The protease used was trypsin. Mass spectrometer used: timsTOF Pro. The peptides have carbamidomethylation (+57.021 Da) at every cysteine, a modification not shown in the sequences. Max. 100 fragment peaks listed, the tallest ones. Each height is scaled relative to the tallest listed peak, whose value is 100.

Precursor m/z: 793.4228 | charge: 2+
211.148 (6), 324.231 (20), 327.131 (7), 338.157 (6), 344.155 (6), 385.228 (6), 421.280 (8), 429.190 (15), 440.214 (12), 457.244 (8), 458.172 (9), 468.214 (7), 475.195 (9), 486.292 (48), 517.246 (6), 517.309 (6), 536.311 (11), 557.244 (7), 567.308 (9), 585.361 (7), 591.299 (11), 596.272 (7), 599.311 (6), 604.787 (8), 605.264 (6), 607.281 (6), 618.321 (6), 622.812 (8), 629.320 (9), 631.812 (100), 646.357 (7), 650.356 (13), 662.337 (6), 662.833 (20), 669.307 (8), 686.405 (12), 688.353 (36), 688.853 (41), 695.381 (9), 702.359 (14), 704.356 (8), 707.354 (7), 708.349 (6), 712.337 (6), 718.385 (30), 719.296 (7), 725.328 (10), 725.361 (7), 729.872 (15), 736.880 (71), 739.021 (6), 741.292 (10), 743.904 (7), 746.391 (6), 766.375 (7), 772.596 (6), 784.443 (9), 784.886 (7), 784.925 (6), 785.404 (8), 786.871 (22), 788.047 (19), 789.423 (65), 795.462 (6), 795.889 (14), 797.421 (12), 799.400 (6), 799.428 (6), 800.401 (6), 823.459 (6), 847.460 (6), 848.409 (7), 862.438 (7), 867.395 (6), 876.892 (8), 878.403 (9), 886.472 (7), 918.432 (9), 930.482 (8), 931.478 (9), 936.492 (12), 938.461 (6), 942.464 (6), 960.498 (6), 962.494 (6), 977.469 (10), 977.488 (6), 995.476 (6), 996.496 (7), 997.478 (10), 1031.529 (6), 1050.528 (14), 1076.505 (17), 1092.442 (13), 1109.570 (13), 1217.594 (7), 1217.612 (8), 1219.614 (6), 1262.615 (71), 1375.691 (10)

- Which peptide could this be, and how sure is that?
  IPLPDNFASTQQVR (very high, 99%)

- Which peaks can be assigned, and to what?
  211.148 -> b_2; 324.231 -> b_3; 327.131 -> PDN internal; 421.280 -> b_4; 440.214 -> LPDN internal; 457.244 -> TQQV internal; 536.311 -> b_5; 622.812 -> y_11-H2O^2+; 631.812 -> y_11^2+; 650.356 -> b_6; 688.353 -> y_12^2+; 688.853 -> y_12^2+ M+1; 718.385 -> y_6; 736.880 -> y_13^2+; 789.423 -> y_7; 797.421 -> b_7; 936.492 -> y_8; 938.461 -> b_9-NH3; 1050.528 -> y_9; 1262.615 -> y_11; 1375.691 -> y_12
Likely interfering peptide: NSCIIFEDSVSGVR (2+, m/z 791.89): 475.195 -> b_4; 517.309 -> y_5; 848.409 -> y_8; 995.476 -> y_9